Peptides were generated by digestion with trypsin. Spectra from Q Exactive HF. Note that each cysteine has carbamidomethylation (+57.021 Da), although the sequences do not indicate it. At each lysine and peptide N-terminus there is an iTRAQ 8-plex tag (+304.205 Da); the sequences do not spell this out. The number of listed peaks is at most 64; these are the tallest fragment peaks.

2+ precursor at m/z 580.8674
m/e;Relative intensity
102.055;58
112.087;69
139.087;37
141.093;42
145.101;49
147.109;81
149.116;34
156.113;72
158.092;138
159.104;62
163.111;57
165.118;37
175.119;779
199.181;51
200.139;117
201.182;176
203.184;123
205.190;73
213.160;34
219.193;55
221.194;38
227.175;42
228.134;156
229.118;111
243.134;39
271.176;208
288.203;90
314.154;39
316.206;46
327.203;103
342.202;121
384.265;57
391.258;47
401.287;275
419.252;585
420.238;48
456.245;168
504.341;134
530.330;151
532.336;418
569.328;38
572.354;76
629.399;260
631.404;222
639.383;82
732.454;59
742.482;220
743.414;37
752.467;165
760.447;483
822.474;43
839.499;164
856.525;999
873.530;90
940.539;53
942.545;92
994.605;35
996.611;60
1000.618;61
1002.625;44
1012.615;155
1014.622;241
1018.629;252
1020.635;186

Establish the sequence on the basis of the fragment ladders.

For the precursor at m/z 580.8674 in charge state 2+, the neutral mass is 1159.720 Da.

For the y series, read from the C-terminus and start from water plus a proton (19.018):
y1 175.119: +156.101 = R
y2 288.203: +113.084 = L/I
y3 401.287: +113.084 = L/I
y4 530.330: +129.043 = E
y5 629.399: +99.069 = V
y6 742.482: +113.083 = L/I
From the last y ion to the whole peptide (MH+): 418.25 = N with the terminal +304.21

b ions, from the N-terminus, starting at a proton (1.007):
b1 419.252: +418.245 = N with the terminal +304.21
b2 532.336: +113.084 = L/I
b3 631.404: +99.068 = V
b4 760.447: +129.043 = E
b5 873.530: +113.083 = L/I
Gap between the last b ion and the whole peptide (MH+, less water): 269.19 = possibly L/I + R (order not shown)

Result: NIVEILR, 1159.723 Da (calculated). The steps do not tell L from I, so the letters chosen there are not shown by the ladders.

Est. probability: 0.99
Marked peaks:
175.119 → y1
288.203 → y2
401.287 → y3
530.330 → y4
629.399 → y5
742.482 → y6
419.252 → b1
532.336 → b2
631.404 → b3
760.447 → b4
873.530 → b5
158.092 → y1-NH3
271.176 → y2-NH3
384.265 → y3-NH3
391.258 → a1
504.341 → a2
732.454 → a4
572.354 → precursor-NH3++
199.181 → internal-IL-CO
213.160 → internal-IV
227.175 → internal-IL
229.118 → internal-VE
243.134 → internal-EI
342.202 → internal-IVE
102.055 → imm. E
112.087 → imm. R-NH3